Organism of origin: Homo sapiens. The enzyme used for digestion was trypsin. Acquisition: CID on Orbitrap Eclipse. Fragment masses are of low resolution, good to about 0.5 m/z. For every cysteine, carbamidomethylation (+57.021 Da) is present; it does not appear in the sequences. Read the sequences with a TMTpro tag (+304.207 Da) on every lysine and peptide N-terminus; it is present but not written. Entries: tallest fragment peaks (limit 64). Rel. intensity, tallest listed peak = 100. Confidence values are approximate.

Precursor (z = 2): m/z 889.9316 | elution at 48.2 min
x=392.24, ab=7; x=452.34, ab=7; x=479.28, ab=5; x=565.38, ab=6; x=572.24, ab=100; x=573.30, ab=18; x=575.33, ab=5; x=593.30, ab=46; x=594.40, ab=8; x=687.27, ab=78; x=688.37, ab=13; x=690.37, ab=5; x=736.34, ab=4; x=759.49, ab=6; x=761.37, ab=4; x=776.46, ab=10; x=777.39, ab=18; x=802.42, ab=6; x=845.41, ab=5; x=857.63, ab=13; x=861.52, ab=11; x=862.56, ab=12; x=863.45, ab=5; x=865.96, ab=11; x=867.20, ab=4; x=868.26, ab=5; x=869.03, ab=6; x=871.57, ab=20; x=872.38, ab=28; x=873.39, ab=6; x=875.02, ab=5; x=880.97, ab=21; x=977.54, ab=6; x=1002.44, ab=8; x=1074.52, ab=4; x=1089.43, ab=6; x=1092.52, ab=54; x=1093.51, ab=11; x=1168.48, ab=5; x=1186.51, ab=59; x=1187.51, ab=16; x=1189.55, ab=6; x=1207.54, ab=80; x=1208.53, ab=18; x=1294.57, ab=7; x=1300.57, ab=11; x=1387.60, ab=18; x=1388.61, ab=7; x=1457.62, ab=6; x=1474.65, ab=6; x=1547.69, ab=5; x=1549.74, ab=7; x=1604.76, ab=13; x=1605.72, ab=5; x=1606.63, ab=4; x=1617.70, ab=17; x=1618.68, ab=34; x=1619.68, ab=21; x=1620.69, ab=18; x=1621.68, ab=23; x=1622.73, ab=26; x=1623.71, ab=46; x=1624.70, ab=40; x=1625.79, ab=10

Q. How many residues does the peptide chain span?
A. 13 residues in total.

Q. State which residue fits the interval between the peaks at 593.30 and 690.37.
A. Observed 97.07, residue mass 97.05, matched to proline (P).

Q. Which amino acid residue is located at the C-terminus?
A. It is arginine (R).

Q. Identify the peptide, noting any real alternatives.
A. SSNPSISDDSYFR
Confidence: 99%

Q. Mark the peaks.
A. 392.24: b(1); 479.28: b(2); 565.38: a(3); 572.24: y(4); 573.30: y(4) isotope; 575.33: b(3)-H2O; 593.30: b(3); 594.40: b(3) isotope; 687.27: y(5); 688.37: y(5) isotope; 690.37: b(4); 759.49: b(5)-H2O; 777.39: b(5); 802.42: y(6); 872.38: b(6)-H2O or y(7)-NH3; 880.97: precursor-H2O^2; 977.54: b(7); 1002.44: y(8); 1074.52: b(8)-H2O; 1089.43: y(9); 1092.52: b(8); 1093.51: b(8) isotope; 1168.48: y(10)-H2O; 1186.51: y(10); 1187.51: y(10) isotope; 1189.55: b(9)-H2O; 1207.54: b(9); 1208.53: b(9) isotope; 1294.57: b(10); 1300.57: y(11); 1387.60: y(12); 1388.61: y(12) isotope; 1457.62: b(11); 1604.76: b(12); 1605.72: b(12) isotope